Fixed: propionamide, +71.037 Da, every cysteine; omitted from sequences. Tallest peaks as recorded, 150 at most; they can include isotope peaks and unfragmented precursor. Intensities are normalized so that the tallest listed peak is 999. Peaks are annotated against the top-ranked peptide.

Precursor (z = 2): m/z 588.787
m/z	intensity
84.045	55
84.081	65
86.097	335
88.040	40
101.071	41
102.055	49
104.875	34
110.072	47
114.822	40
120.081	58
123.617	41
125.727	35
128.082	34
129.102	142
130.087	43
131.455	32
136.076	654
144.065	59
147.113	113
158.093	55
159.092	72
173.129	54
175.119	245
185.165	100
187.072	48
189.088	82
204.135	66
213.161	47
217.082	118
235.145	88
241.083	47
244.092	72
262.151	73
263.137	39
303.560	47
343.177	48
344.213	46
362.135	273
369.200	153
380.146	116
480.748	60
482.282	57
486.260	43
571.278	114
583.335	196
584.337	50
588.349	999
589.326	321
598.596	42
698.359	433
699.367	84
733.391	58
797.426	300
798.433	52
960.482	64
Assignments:
  86.097 immonium L/I
  88.040 a(1)
  110.072 immonium H
  136.076 immonium Y
  158.093 y(1)-NH3
  175.119 y(1)
  189.088 a(2)
  217.082 b(2)
  235.145 internal-YV-CO
  263.137 internal-YV
  362.135 b(3)-H2O
  369.200 y(3)
  380.146 b(3)
  480.748 y(8)^2
  482.282 y(4)
  583.335 y(5)
  584.337 y(5)+i
  698.359 y(6)
  699.367 y(6)+i
  797.426 y(7)
  798.433 y(7)+i
  960.482 y(8)
Best candidate: DTYVN[Deamidated]TIGHR
Certainty: 0.99
Runners-up: none
PTMs: deamidation on N5 | Formula: C50H77N15O18 | Calculated monoisotopic mass: 1175.5571 Da | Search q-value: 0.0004

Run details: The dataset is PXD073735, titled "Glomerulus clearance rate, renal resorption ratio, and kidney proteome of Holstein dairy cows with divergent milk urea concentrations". Species: Bos taurus. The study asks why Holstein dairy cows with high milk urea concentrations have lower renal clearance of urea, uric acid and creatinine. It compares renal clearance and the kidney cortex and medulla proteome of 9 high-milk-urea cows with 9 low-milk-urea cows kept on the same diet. Recorded for this sample: strain: German Holstein; material: kidney cortex and medulla; medium: total mixed ration, 15% crude protein. Proteolytic enzyme: trypsin. Data acquired on Q Exactive HF.